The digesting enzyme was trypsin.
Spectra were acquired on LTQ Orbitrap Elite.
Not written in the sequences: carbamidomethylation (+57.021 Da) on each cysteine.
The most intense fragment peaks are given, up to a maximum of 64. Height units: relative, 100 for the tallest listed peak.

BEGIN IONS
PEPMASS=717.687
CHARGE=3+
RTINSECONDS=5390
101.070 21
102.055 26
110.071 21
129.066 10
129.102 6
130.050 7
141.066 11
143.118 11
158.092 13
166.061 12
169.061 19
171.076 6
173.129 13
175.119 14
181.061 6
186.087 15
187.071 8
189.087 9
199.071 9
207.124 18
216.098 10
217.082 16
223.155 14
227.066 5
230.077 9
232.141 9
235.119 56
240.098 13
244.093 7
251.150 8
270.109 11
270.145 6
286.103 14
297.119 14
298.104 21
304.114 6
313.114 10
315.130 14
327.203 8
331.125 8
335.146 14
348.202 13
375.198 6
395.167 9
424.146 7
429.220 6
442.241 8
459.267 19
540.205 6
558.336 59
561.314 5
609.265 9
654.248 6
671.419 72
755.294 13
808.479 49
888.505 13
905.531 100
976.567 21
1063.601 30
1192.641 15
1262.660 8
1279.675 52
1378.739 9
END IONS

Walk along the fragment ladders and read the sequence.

Precursor m/z 717.687 at 3+ works out to 2150.039 Da neutral mass.

y series, reading in from the C-terminus, initial value water plus a proton (19.018):
y1 175.119: +156.101 = R
y2 232.141: +57.022 = G
y4 459.267: +227.126 = possibly A + R, or L/I + N, or Q + V (order not shown)
y5 558.336: +99.069 = V
y6 671.419: +113.083 = L/I
y7 808.479: +137.060 = H
y8 905.531: +97.052 = P
y9 976.567: +71.036 = A
y10 1063.601: +87.034 = S
y11 1192.641: +129.040 = E
y12 1279.675: +87.034 = S
y13 1378.739: +99.064 = V
Between the last y ion and the whole peptide (MH+): 772.31 = a gap that this step does not resolve

Reading the b ions from the N-terminus, with a proton (1.007) as the start:
b2 186.087: +185.080 = possibly A + N, or G + Q (order not shown)
b3 315.130: +129.043 = E

Between the cleavages of b 315.130 and y 1378.739, by the precursor mass: 458.18 = a gap that this step does not resolve

That gives [185.080]E[458.18]VSESAPHLV[227.126]GR; these steps do not settle the rest. L stands for leucine or isoleucine, which have the same mass.

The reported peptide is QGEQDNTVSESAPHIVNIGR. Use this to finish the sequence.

- QG: calculated 185.080, observed 185.080
- QDNT: calculated 458.176, observed 458.18
- NI: calculated 227.127, observed 227.126
Its calculated mass is 2150.035 Da, and the precursor gives 2150.039.

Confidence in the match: confident, 99%
Annotation: a1 101.070, imm. E 102.055, imm. H 110.071, a2 158.092, b2-NH3 169.061, y1 175.119, b2 186.087, int GE 187.071, int SE-CO 189.087, int SE-H2O 199.071, int PH-CO 207.124, int NT 216.098, int SE 217.082, int HI-CO 223.155, int DN 230.077, y2 232.141, int PH 235.119, int QD 244.093, int HI 251.150, int SES-H2O 286.103, b3-H2O 297.119, b3-NH3 298.104, int SES 304.114, int DNT-H2O 313.114, b3 315.130, int IVN 327.203, int DNT 331.125, int PHI 348.202, y4-NH3 442.241, y4 459.267, b5-H2O 540.205, y5 558.336, int PHIVN 561.314, b6-H2O 654.248, y6 671.419, b7-H2O 755.294, y7 808.479, y8-NH3 888.505, y8 905.531, y9 976.567, y10 1063.601, y11 1192.641, y12-NH3 1262.660, y12 1279.675, y13 1378.739